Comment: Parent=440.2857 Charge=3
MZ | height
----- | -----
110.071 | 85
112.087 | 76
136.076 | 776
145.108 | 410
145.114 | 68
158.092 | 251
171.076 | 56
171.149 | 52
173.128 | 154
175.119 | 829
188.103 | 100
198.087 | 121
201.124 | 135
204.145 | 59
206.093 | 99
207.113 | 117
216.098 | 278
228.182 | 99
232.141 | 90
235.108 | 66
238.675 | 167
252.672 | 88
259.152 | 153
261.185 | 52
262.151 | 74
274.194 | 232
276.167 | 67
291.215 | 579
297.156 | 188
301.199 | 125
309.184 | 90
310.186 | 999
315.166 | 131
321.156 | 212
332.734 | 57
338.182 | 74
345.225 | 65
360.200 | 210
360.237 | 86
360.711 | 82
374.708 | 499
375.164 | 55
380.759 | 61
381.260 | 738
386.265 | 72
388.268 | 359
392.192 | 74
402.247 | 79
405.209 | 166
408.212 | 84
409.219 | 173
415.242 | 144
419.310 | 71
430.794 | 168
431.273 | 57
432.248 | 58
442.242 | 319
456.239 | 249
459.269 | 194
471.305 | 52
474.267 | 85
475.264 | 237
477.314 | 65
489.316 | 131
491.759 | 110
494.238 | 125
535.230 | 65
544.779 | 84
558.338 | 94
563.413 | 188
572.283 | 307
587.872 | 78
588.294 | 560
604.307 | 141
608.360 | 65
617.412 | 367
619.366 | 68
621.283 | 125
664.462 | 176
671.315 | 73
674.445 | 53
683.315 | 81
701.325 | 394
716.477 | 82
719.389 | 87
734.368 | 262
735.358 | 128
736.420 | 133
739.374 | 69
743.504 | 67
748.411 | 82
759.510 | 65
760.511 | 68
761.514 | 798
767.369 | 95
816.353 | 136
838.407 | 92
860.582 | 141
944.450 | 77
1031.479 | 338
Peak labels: 145.108: whole tag, 259.152: b1, 291.215: y1, 332.734: y3 2+, 360.200: b2, 381.260: y4 2+, 430.794: y5 2+, 431.273: a3, 442.242: b3-NH3, 459.269: b3, 471.305: PTK(itraq4) internal, 558.338: b4, 563.413: y2, 664.462: y3, 743.504: y4-H2O, 761.514: y4, 860.582: y5
Candidate sequences:
  (itraq4)-NTVVPTK(itraq4)K(itraq4)	0.99
Formula: C51[13C]9H107N14[15N]3O15 | Explained intensity: 25% | Backbone bonds with an ion: 7 of 7

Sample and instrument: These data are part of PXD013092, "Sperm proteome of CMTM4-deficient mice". organism=Mus musculus. Conditions of this sample: material: sperm; itraq mix: Cmtm4 knockout and wild type. Enzyme: trypsin. Acquired on Q Exactive.